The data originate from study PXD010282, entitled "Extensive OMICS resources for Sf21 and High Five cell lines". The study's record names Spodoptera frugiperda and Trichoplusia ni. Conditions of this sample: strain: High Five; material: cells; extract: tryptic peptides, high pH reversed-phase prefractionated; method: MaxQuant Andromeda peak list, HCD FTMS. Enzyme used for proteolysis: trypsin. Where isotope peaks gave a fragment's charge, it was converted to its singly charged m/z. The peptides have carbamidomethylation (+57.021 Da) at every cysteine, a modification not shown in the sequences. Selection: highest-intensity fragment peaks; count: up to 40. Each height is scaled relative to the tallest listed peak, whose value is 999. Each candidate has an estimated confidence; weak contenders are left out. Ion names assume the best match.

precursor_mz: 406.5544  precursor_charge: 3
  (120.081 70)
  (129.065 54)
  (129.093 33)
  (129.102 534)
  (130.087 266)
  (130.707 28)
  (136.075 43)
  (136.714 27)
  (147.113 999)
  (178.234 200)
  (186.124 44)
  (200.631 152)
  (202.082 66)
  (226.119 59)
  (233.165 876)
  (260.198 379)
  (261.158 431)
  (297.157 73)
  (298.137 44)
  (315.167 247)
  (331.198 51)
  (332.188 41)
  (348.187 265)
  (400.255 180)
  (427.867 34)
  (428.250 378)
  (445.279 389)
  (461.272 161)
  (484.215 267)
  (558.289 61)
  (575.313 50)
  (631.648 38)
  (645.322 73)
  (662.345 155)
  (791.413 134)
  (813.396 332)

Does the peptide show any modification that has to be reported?
No, nothing to report.

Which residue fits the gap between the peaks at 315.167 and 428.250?
The peaks are 113.083 apart, matching leucine or isoleucine (L/I) with residue mass 113.084.

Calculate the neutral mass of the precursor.
A neutral mass of 1216.641 Da follows from (m/z − 1.00728) × 3.

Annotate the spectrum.
147.11 -> y1 +K | 261.16 -> y2 +N | 348.19 -> y3 +S | 461.27 -> y4 +L | 575.31 -> y5 +N | 662.35 -> y6 +S | 186.12 -> b2 +KG | 315.17 -> b3 +E | 428.25 -> b4 +I | 129.10 -> y1-H2O | 130.09 -> y1-NH3 | 558.29 -> y5-NH3 | 645.32 -> y6-NH3 | 297.16 -> b3-H2O | 298.14 -> b3-NH3 | 400.26 -> a4 | 202.08 -> int. SN

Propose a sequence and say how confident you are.
* KGEIQSNLSNK - 0.99